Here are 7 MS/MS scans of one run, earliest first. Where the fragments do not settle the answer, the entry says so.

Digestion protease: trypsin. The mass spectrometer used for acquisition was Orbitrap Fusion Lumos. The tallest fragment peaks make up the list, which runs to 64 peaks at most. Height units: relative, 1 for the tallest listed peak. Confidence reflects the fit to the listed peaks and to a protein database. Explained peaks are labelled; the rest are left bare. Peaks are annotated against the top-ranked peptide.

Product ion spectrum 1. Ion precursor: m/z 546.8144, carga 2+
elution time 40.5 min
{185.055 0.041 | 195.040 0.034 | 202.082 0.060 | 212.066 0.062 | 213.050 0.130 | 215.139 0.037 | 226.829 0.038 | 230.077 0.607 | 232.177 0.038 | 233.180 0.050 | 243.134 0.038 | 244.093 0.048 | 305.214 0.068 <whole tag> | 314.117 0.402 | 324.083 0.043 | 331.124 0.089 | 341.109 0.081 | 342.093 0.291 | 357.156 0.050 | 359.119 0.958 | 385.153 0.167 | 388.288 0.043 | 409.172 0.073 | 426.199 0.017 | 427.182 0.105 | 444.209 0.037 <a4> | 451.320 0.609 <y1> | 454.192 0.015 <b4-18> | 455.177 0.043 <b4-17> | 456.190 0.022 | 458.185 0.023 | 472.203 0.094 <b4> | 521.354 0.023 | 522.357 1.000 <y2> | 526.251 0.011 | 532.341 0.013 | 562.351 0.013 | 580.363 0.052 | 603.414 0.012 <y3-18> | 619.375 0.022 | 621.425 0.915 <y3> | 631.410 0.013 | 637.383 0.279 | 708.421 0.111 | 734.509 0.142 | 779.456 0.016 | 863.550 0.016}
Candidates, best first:
- (ac)-NISDVAK(tmtpro) | long shot, 30%

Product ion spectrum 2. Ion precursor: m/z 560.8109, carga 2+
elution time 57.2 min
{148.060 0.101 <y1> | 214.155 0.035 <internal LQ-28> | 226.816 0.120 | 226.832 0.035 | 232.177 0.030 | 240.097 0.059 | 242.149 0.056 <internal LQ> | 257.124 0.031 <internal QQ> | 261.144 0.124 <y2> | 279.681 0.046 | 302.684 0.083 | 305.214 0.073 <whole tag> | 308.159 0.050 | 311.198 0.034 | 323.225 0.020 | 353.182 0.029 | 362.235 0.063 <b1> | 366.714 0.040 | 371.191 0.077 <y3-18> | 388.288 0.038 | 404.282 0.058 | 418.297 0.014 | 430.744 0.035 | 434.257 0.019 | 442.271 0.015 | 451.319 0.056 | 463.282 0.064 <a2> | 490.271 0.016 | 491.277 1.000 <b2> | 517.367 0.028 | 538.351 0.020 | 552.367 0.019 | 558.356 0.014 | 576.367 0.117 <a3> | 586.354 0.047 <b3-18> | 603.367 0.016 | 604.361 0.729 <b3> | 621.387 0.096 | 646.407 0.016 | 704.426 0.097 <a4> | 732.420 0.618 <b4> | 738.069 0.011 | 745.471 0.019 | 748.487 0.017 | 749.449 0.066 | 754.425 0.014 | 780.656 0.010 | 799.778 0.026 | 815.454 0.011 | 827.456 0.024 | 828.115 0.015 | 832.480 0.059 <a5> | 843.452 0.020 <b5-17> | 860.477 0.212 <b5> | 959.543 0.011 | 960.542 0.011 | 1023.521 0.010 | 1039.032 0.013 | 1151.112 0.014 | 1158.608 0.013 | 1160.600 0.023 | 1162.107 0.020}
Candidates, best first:
- (tmtpro)-GELQQLE | very likely, 90%
Calculated monoisotopic mass: 1119.6096 Da | Precursor mass error: -2.1 ppm | Backbone bonds with an ion: 6 of 6

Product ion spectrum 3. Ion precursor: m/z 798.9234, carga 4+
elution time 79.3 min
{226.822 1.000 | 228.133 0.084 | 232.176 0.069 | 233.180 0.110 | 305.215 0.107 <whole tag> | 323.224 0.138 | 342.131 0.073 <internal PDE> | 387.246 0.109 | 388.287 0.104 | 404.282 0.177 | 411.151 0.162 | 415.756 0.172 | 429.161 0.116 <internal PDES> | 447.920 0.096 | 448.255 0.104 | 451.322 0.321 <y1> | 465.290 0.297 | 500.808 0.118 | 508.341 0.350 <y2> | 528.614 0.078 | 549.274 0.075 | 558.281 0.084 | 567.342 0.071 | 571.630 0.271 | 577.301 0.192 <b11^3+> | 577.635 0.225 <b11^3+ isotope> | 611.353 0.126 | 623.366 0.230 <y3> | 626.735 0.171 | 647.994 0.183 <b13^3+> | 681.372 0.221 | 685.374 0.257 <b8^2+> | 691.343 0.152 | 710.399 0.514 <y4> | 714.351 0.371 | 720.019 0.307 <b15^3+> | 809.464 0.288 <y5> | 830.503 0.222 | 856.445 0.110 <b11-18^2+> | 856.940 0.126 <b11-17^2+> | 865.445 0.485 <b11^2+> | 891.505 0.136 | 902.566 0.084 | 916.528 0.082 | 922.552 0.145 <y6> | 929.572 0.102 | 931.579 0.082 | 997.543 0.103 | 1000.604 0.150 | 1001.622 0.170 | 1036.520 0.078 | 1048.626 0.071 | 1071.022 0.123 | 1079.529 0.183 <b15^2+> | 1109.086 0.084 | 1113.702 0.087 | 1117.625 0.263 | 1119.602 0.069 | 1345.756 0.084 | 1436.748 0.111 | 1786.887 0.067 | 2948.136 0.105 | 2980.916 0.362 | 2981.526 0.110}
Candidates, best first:
- (tmtpro)-RPNLFNWHMTQPDESILVSDGK(tmtpro) | very likely, 90%
Calculated monoisotopic mass: 3191.6683 Da | Precursor mass error: -1.2 ppm | Backbone bonds with an ion: 10 of 21

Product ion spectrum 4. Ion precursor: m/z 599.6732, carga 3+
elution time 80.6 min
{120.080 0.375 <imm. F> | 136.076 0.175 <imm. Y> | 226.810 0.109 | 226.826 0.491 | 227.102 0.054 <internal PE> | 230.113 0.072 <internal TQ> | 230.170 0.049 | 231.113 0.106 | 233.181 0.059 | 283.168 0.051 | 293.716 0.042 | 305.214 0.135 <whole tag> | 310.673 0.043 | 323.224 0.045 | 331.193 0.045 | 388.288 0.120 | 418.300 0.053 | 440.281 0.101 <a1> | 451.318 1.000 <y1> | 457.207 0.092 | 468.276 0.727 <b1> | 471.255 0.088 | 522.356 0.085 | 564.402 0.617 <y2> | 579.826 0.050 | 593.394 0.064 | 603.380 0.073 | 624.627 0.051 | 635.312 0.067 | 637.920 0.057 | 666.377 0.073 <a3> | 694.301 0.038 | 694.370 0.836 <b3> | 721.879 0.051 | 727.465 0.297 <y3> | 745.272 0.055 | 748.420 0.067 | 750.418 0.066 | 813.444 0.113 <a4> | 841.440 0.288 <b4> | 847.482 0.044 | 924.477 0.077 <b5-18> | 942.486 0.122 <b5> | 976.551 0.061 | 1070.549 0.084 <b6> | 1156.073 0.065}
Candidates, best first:
- (tmtpro)-YPEFTQYLK(tmtpro) | near certain, 98%
Calculated monoisotopic mass: 1796.0006 Da | Precursor mass error: -1.6 ppm | Backbone bonds with an ion: 7 of 8

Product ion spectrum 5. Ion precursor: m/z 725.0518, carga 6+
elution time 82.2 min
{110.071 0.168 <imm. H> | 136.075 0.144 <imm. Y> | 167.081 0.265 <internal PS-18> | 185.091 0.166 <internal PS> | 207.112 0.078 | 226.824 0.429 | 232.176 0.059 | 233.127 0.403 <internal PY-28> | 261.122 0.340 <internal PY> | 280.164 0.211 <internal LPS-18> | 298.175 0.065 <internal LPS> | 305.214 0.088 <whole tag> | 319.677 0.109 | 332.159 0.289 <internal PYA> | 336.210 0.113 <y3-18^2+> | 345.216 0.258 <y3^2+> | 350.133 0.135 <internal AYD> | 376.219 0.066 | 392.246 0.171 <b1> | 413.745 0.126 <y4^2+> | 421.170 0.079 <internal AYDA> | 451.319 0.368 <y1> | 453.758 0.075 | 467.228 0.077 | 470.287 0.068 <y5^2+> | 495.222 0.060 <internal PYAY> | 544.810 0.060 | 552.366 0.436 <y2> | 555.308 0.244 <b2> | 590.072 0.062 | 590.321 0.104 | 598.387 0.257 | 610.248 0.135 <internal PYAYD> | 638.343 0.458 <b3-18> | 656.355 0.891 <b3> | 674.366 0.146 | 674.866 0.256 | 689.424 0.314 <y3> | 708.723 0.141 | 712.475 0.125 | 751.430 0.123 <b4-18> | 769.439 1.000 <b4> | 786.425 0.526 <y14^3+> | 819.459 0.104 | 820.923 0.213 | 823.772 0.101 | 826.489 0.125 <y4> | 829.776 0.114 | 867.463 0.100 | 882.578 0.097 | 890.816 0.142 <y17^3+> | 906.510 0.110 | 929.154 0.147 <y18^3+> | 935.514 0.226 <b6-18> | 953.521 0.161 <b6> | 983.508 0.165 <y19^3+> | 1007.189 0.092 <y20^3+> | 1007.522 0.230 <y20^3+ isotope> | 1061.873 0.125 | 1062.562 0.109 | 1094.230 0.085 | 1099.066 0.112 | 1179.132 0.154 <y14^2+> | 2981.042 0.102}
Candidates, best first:
- (tmtpro)-SYTLPSLPYAYDALEPHFDK(tmtpro)QTMEIHHTK(tmtpro) | near certain, 99%
Calculated monoisotopic mass: 4344.2711 Da | Precursor mass error: -0.9 ppm | Backbone bonds with an ion: 15 of 28

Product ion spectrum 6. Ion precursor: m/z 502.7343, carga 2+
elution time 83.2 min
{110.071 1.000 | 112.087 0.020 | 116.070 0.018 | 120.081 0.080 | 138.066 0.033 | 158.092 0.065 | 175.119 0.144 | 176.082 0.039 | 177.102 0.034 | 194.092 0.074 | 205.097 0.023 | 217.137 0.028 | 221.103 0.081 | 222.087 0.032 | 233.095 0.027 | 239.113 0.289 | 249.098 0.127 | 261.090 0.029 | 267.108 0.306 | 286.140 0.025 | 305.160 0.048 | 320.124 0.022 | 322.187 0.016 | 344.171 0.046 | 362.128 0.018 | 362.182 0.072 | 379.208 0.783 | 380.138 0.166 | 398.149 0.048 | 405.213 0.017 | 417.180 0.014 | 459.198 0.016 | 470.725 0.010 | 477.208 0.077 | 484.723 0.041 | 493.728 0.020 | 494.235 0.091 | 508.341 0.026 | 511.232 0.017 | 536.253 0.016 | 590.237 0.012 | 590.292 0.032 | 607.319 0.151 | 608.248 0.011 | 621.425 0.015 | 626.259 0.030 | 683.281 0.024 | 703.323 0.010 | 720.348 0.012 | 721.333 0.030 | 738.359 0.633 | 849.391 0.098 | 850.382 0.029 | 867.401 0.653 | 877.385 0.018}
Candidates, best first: no reliable match

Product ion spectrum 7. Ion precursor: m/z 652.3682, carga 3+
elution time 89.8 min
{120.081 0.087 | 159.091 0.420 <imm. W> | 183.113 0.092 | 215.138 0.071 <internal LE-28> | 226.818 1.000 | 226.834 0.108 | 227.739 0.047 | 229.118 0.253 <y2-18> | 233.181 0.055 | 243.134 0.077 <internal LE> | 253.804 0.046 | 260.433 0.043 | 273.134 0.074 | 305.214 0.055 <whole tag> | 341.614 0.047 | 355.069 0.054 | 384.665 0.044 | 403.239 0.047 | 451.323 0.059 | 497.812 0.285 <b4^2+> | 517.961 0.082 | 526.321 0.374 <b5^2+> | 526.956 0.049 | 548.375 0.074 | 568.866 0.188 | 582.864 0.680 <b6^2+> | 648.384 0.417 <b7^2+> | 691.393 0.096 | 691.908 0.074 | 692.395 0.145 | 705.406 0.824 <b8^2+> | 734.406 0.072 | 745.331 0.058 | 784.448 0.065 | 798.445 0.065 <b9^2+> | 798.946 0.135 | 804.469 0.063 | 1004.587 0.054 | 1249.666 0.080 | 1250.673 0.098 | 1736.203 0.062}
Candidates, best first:
- (tmtpro)-K(tmtpro)AADGIMNWLEV | very likely, 90%
Calculated monoisotopic mass: 1954.0843 Da | Precursor mass error: -0.8 ppm | Backbone bonds with an ion: 6 of 11